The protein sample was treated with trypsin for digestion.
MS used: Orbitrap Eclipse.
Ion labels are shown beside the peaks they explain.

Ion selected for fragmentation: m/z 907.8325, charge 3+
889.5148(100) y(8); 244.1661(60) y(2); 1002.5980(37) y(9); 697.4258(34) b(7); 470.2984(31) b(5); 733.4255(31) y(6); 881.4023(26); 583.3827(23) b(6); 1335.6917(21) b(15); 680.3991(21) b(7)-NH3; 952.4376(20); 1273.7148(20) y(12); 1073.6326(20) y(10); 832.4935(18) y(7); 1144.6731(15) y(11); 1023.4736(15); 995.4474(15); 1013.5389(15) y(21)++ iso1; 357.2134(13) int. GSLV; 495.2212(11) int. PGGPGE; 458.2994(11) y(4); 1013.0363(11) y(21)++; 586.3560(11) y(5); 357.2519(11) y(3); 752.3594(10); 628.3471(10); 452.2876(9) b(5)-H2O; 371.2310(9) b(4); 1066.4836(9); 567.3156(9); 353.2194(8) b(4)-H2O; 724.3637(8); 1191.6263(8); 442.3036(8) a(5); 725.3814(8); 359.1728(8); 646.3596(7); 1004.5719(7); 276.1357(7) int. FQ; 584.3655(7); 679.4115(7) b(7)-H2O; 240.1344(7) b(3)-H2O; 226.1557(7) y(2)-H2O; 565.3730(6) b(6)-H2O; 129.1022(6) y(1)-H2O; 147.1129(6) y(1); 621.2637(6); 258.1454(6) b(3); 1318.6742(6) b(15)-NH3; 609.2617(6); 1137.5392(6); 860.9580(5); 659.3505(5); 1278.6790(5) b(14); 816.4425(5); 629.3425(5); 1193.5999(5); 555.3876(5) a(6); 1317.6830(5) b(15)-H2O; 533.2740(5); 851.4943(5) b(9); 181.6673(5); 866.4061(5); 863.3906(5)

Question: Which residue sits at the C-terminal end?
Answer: Lysine (K).

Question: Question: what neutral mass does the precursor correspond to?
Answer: A neutral mass of 2720.476 Da follows from (m/z − 1.00728) × 3.

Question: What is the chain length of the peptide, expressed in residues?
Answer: It contains 28 residues.

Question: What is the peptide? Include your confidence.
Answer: IGSLVINPGGPGESGIEAALGVFQTLPK (99%)

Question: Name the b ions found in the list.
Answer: b3, b4, b5, b6, b7, b9, b14 and b15.